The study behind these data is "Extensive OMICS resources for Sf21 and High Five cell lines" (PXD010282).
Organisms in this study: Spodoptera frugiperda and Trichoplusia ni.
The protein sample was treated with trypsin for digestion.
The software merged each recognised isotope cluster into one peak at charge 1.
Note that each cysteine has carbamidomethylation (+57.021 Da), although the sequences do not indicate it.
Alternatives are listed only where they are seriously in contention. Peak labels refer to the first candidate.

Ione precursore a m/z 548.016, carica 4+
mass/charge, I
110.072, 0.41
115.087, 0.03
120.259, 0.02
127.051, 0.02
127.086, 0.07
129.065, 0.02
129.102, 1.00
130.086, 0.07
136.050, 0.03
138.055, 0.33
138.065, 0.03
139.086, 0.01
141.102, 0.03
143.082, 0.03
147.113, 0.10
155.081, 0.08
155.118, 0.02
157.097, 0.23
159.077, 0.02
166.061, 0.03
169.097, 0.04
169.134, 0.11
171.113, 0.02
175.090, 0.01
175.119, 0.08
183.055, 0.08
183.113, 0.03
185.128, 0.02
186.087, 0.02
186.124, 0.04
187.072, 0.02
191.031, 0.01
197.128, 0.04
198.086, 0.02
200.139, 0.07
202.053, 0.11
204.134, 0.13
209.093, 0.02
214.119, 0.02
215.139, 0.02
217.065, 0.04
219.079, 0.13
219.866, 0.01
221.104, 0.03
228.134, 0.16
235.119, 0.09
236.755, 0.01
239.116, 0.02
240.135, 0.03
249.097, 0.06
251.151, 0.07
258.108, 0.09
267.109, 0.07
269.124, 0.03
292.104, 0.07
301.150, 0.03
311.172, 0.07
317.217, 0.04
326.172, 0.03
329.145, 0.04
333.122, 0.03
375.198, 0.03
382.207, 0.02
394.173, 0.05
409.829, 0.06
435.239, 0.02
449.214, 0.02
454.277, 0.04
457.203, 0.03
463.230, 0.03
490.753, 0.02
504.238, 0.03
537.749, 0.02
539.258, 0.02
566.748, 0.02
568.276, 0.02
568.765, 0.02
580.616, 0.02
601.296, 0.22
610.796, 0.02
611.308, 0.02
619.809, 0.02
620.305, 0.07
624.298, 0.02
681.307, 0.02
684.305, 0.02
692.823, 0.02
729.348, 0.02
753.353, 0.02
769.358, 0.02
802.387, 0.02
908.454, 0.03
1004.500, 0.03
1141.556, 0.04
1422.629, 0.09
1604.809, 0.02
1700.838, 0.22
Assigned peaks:
| m/z | ion |
|---|---|
| 110.072 | Imm-H |
| 129.102 | a2 |
| 130.086 | y1-NH3 |
| 139.086 | b2-H2O |
| 147.113 | y1 |
| 157.097 | b2 |
| 169.134 | PV-CO internal |
| 171.113 | VA internal |
| 186.124 | y2-H2O |
| 197.128 | PV internal |
| 200.139 | a3 |
| 204.134 | y2 |
| 219.079 | AM[+15.9949] internal |
| 228.134 | b3 |
| 235.119 | HP internal |
| 239.116 | EH-CO internal |
| 249.097 | EH-H2O internal |
| 251.151 | HI internal |
| 267.109 | EH internal |
| 311.172 | b4-CH4SO |
| 317.217 | y3 |
| 326.172 | PVE internal |
| 333.122 | AM[+15.9949]N internal |
| 454.277 | y4 |
| 463.230 | PVEH internal |
| 619.809 | y12(2+) |
| 802.387 | y15(2+) |
| 1004.500 | y10 |
| 1141.556 | y11 |
| 1700.838 | y16 |
Proposed peptides:
1. GVAM[+15.9949]NPVEHPHGGGNHQHIGK (0.99)
Theoretical neutral mass: 2188.0345 Da
Bond coverage: 11 of 20
Protein: Large ribosomal subunit protein uL2 (RpL8, Q95V39)
Protein positions: 201-221